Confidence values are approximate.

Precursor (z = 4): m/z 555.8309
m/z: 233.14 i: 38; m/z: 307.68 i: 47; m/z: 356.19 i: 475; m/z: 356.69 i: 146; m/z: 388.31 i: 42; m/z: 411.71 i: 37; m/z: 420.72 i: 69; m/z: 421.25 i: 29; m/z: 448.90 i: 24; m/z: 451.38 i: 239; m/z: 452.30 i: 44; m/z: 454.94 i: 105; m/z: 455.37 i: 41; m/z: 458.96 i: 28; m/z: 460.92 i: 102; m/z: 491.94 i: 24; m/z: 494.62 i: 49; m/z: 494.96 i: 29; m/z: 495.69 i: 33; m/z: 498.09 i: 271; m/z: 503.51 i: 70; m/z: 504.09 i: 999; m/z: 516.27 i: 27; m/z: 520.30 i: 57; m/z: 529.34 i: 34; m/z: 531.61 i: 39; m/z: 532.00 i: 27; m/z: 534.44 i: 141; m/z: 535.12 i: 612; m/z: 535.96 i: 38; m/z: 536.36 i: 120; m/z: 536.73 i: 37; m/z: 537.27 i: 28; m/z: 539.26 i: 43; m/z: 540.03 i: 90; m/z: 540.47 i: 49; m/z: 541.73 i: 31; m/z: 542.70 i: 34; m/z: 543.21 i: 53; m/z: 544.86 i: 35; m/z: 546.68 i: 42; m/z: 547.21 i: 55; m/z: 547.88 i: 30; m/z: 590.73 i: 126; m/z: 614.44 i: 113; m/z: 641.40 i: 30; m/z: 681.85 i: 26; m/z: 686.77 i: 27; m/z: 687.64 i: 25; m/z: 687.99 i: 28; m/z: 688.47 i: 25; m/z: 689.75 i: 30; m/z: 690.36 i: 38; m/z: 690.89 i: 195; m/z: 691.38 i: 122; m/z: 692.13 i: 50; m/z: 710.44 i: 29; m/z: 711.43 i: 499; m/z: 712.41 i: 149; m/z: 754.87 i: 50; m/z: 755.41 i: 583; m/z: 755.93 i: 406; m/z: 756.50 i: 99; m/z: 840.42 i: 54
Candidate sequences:
  K[+304.2071]K[+304.2071]EGETVEPYK[+304.2071] (low)
  [+304.2071]-KK[+304.2071]EGETVEPYK[+304.2071] (very low)
Taxon: Homo sapiens | Measured neutral mass: 2219.294 Da
Ion assignments, taking the likeliest candidate: b8+++ = 504.09, b8++ = 755.41, y3 = 711.43, y3++ = 356.19, b3++ = 498.09, y1 = 451.38, b7++ = 690.89, y3 isotope = 712.41, y2 = 614.44, y4 = 840.42, y1 isotope = 452.30

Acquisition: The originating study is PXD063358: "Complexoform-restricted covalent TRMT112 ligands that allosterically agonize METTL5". The sample analysed here came from Homo sapiens. The sample: strain: Ramos; material: cells; extract: streptavidin enrichment of probe-labelled proteins (protein-directed ABPP); method: TMT multiplex, MS3, Orbitrap; multiplexed conditions: DMSO or competitors FWG-1A, FWG-1B, FWG-2A, FWG-2B (50 µM, 3 h) followed by alkyne probes FWG-3A, FWG-3B, FWG-4A, FWG-4B (10 µM, 1 h); fraction: 07. Peptides were produced with trypsin as the protease. Peptides were fragmented with CID. Expect fragment mass errors of up to 0.5 m/z.